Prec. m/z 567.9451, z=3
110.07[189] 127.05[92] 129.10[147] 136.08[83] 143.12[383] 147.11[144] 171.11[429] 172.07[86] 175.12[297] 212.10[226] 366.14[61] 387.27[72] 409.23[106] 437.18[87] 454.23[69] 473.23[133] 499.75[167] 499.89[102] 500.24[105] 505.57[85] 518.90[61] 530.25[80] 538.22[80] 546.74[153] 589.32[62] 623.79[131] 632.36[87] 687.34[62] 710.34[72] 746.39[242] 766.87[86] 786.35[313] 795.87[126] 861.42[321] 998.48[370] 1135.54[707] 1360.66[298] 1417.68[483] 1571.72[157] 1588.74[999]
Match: IGNGPQHHDNGGMIVR
Conf.: 99%
Lower-ranked matches: none close
Precursor mass error: -1.8 ppm
Assigned peaks:
110.07[189](imm(H)) 127.05[92](?) 129.10[147](?) 136.08[83](?) 143.12[383](a2) 147.11[144](?) 171.11[429](b2) 172.07[86](GN internal) 175.12[297](y1) 212.10[226](?) 366.14[61](?) 387.27[72](y3) 409.23[106](?) 437.18[87](?) 454.23[69](?) 473.23[133](?) 499.75[167](y9++) 499.89[102](?) 500.24[105](PQHH internal) 505.57[85](?) 518.90[61](?) 530.25[80](y15+++) 538.22[80](?) 546.74[153](?) 589.32[62](?) 623.79[131](y11-NH3++) 632.36[87](y6) 687.34[62](?) 710.34[72](?) 746.39[242](y7) 766.87[86](?) 786.35[313](y15-NH3++) 795.87[126](?) 861.42[321](y8) 998.48[370](y9) 1135.54[707](y10) 1360.66[298](y12) 1417.68[483](y13) 1571.72[157](y15-NH3) 1588.74[999](y15)

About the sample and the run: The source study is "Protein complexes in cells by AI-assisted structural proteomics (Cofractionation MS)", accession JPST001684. The material is from Bacillus subtilis subsp. subtilis str. 168. Sample details: strain: 168. The digesting enzyme was trypsin. Spectra were acquired on Q Exactive.